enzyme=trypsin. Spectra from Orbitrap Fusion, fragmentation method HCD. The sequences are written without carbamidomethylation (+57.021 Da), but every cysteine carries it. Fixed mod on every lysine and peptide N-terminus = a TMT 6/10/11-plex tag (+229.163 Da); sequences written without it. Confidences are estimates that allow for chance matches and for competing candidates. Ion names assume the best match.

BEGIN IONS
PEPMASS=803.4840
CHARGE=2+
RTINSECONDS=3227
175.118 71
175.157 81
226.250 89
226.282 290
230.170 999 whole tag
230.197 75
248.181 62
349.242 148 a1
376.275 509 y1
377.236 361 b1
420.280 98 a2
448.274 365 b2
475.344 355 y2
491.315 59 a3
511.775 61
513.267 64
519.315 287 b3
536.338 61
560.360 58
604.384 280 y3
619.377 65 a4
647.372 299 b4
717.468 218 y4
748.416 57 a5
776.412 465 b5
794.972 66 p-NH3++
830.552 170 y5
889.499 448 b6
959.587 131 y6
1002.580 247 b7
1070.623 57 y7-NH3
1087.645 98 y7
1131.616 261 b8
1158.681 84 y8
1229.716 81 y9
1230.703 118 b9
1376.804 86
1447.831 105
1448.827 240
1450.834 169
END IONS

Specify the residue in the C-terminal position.
Lysine [K].

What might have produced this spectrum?
FAAQELIEVK, probability 0.99

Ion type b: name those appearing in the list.
b1, b2, b3, b4, b5, b6, b7, b8 and b9.

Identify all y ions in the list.
y1, y2, y3, y4, y5, y6, y7, y8 and y9.

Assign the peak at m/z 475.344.
m/z 475.344 is labelled y2, which refers to the last 2 residues (VK), charge 1+.

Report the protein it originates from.
N(6)-adenosine-methyltransferase catalytic subunit METTL3 (METTL3, Q86U44), residues 123 to 132.